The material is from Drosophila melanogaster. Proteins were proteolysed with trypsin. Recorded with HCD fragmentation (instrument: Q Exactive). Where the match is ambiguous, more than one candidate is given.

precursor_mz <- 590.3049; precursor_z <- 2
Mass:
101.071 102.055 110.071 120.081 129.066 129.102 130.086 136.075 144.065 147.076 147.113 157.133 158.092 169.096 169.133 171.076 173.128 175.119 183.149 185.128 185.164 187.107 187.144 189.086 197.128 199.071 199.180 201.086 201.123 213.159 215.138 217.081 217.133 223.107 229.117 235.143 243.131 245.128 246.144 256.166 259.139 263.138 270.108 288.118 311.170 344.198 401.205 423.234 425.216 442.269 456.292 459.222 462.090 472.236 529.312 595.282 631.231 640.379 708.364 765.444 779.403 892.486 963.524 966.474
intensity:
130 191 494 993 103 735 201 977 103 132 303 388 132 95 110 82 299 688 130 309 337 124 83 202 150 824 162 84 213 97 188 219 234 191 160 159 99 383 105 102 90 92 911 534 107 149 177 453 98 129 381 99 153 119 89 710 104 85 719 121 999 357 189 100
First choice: DTALALGDFTR, very high
PTMs: none
Molecular formula: C51H82N14O18
Calculated mass: 1178.5932 Da
Mass error: +1.8 ppm
Matched intensity: 52%
Cleavages seen: 7 of 10
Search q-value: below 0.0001
Observed mass: 1178.595 Da
Residues whose order the peaks leave open: D1-T2, G7-D8, F9-T10
Matched peaks: 120.081: imm(F), 157.133: internal AL-CO, 158.092: y1-NH3, 175.119: y1, 185.128: internal AL, 189.086: a2, 199.071: b2-H2O, 217.081: b2, 256.166: internal ALA, 259.139: y2-NH3, 270.108: b3-H2O, 288.118: b3, 401.205: b4, 423.234: y3, 472.236: b5, 595.282: y5, 708.364: y6, 779.403: y7, 892.486: y8, 963.524: y9